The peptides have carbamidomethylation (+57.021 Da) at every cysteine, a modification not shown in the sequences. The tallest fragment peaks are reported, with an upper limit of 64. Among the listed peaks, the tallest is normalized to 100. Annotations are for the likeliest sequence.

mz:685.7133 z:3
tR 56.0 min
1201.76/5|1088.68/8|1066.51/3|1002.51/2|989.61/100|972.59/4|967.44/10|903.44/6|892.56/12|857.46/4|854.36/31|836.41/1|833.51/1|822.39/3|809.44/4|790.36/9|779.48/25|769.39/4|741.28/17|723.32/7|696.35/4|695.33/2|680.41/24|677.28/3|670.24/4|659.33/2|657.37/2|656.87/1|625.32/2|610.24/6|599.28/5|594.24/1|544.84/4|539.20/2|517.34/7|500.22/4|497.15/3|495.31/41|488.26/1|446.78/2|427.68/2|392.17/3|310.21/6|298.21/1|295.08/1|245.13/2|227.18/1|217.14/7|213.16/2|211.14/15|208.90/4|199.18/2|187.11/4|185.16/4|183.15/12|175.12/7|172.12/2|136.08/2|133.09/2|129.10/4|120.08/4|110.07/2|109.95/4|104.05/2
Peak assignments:
  175.12 y1 +R
  517.34 y4 +TIK
  680.41 y5 +Y
  779.48 y6 +V
  892.56 y7 +L
  446.78 y7++
  989.61 y8 +P
  495.31 y8++
  1088.68 y9 +V
  544.84 y9++
  1201.76 y10 +L
  245.13 b2 +ML
  392.17 b3 +M(ox)
  539.20 b4 +M(ox)
  670.24 b5 +M
  741.28 b6 +A
  854.36 b7 +L
  967.44 b8 +L
  1066.51 b9 +V
  972.59 y8-NH3
  677.28 b6-CH4SO
  790.36 b7-CH4SO
  903.44 b8-CH4SO
  1002.51 b9-CH4SO
  217.14 a2
  183.15 int PL-CO
  185.16 int LV-CO
  199.18 int LL-CO
  211.14 int PL
  213.16 int LV
  227.18 int LL
  295.08 int M(ox)M(ox)
  298.21 int ALL
  310.21 int LVP
  497.15 int M(ox)M(ox)MA
  104.05 M immonium
  136.08 Y immonium
Possible sequences:
1. MLM(ox)M(ox)MALLVPLVYTIKR, probability 0.85
2. M(ox)LMM(ox)MALLVPLVYTIKR, probability 0.05
3. MLM(ox)MM(ox)ALLVPLVYTIKR, probability 0.05
The fragments leave the site open.
Calculated monoisotopic mass: 2054.1164 Da
Explained intensity: 83%
Bonds covered: 13 of 16
From protein: Cytochrome c1, heme protein, mitochondrial (CYC1, P08574)

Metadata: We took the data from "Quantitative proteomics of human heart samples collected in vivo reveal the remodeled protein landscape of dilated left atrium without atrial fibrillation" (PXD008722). The sample originates from Homo sapiens. Sample details: material: right atrium biopsy; clinical group: mitral valve regurgitation; fraction: 8. Proteolysis was carried out with trypsin. Fragmentation by HCD; spectra measured on Q Exactive.